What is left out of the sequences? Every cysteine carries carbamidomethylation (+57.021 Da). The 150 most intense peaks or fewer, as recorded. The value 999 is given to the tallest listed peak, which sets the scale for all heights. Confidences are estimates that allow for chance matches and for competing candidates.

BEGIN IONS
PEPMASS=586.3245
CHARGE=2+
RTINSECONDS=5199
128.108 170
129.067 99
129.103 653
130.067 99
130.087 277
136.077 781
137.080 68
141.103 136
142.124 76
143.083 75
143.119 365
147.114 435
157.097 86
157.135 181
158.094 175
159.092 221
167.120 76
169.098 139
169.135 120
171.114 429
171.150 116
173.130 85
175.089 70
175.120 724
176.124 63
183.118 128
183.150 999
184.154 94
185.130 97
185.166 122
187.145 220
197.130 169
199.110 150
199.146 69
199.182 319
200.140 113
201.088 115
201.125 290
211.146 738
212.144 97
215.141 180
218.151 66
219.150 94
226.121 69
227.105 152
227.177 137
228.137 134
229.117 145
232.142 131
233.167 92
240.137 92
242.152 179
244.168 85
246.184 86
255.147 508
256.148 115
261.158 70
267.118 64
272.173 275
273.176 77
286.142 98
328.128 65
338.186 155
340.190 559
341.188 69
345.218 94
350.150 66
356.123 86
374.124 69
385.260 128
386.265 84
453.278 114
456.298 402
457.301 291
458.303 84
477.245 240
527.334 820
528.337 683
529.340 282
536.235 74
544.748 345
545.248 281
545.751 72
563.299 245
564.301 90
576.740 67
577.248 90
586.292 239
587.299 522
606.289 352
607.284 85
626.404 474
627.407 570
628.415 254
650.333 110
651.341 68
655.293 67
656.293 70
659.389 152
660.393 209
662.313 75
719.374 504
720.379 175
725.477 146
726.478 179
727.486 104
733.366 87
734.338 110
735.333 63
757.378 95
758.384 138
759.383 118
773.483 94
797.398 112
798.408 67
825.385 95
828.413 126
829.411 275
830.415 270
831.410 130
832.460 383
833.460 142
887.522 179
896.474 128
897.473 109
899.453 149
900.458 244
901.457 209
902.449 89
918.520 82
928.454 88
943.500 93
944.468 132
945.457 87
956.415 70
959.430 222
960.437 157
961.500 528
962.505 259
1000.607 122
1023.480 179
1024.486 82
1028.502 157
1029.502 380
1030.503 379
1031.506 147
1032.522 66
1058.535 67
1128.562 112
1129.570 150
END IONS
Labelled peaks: 175.120 (y_1 +R); 477.245 (y_4 +SQS); 606.289 (y_5 +E); 719.374 (y_6 +L); 832.460 (y_7 +L); 961.500 (y_8 +E); 211.146 (b_2 +(+26.02)-LA); 340.190 (b_3 +E); 453.278 (b_4 +L); 158.094 (y_1-NH3); 943.500 (y_8-H2O); 944.468 (y_8-NH3); 183.150 (a_2); 176.124 (y_1 13C); 184.154 (a_2 13C); 720.379 (y_6 13C); 833.460 (y_7 13C); 962.505 (y_8 13C)
Ranking: {"(+26.02)-LAELLESQSR": 0.85}
PTMs: an acetaldehyde adduct on the N-terminus
Calculated mass: 1170.6245 Da
Error: +8.5 ppm
Share of listed intensity explained: 22%
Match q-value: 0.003
Organism: Bombyx mori
Neutral mass: 1170.634 Da

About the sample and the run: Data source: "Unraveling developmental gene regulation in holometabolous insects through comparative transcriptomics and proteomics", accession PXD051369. The sample was sourced from Bombyx mori. Experimental condition: material: whole animal; time: egg, freshly laid (white); stage: egg. Protease used: trypsin. Instrument: Orbitrap Exploris 480; fragmentation: HCD.